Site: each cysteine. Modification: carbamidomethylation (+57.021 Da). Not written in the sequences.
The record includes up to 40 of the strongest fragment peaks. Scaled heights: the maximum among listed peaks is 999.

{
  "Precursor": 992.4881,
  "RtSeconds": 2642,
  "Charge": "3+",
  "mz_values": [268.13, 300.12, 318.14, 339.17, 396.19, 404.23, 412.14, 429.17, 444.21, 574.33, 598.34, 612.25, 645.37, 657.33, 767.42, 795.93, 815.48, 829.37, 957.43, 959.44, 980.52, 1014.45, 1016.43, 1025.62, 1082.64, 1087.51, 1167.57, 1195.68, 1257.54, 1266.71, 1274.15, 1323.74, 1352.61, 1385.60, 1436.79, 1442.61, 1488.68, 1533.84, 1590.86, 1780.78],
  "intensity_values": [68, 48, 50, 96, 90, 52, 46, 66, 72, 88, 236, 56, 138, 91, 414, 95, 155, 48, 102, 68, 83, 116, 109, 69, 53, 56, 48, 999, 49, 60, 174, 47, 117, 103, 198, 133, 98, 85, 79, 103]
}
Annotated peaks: nothing assigned
Sequences that fit: no confident match
Precursor neutral mass: 2974.442 Da

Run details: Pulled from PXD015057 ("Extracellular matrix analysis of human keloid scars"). Organism(s): Homo sapiens. Recorded for this sample: material: dermis (de-epithelialized skin); extract: 4 M guanidine hydrochloride (integral ECM fraction). The peptides result from digestion with trypsin. The peptides were measured on Q Exactive.